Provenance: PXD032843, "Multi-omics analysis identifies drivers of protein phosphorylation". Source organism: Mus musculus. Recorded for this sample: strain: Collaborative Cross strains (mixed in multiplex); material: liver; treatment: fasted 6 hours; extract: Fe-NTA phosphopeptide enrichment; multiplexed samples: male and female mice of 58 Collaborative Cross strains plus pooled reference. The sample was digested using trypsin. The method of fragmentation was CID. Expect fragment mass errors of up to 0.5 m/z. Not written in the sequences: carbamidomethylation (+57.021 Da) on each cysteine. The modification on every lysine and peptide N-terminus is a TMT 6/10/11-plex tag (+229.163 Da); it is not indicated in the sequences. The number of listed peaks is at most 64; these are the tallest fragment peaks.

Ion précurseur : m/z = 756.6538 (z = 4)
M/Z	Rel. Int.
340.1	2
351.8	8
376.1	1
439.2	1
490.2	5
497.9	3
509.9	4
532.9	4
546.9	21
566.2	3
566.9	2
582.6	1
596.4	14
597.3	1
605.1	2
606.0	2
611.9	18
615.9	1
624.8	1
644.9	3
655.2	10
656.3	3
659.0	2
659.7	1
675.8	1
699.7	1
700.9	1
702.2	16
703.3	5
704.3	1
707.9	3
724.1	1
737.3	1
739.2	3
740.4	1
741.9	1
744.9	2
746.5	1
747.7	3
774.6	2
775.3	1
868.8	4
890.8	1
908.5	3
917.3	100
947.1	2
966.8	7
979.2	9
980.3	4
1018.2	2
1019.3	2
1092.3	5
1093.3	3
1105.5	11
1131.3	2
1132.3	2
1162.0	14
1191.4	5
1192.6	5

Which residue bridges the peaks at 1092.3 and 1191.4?
The gap comes to 99.1. The residue that fits is valine (V), residue mass 99.1.

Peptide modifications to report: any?
Yes. What should be reported: phosphorylation on S3.

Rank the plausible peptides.
ENS[+79.9663]LPEIVPPPFHTVLELPDNK 99%

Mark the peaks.
917.3 [y14++], 546.9 [y12+++ or b7++], 611.9 [y14+++], 702.2 [y4], 596.4 [b8++], 1162.0 [b18++], 1105.5 [b17++], 655.2 [b4-H3PO4], 979.2 [b6], 351.8 [y4++], 1191.4 [b8], 703.3 [y4 M+1], 1092.3 [b7], 490.2 [y2], 980.3 [b6 M+1], 868.8 [y13++], 656.3 [b4-H3PO4 M+1], 1093.3 [b7 M+1]

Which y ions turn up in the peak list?
y2, y4, y13 and y14.

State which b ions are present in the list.
b6, b7, b8, b17 and b18.

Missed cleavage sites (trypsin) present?
No site was missed.